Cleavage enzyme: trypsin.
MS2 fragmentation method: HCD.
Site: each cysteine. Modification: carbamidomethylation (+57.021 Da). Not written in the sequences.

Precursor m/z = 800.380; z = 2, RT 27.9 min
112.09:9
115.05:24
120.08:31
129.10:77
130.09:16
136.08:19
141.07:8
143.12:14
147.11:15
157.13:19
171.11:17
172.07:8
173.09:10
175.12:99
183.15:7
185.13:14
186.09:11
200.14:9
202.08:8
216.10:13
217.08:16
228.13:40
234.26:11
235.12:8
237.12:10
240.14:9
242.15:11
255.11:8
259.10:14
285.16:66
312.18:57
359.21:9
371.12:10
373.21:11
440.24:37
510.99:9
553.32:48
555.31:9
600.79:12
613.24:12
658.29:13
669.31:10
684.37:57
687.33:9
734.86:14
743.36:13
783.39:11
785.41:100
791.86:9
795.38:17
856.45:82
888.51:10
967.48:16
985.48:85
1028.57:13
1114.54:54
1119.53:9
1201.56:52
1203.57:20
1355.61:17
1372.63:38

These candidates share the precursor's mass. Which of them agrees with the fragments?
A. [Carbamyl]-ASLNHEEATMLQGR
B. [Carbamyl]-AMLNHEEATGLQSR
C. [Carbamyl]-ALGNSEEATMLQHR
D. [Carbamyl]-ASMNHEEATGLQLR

Chosen: C ([Carbamyl]-ALGNSEEATMLQHR). b and y ions matched: 4 for A, 3 for B, 15 for C and 4 for D.

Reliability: 99%
Interpreted peaks: 175.12 is y1+, 312.18 is y2+, 440.24 is y3+, 553.32 is y4+, 684.37 is y5+, 785.41 is y6+, 856.45 is y7+, 985.48 is y8+, 1114.54 is y9+, 1201.56 is y10+, 1372.63 is y12+, 743.36 is y13++, 115.05 is b1+, 228.13 is b2+, 285.16 is b3+, 967.48 is y8-H2O+, 1355.61 is y12-NH3+, 200.14 is a2+, 143.12 is int. LG-CO, 171.11 is int. LG, 172.07 is int. GN, 173.09 is int. AT, 202.08 is int. NS, 217.08 is int. SE, 242.15 is int. LQ, 259.10 is int. GNS, 112.09 is immonium R-NH3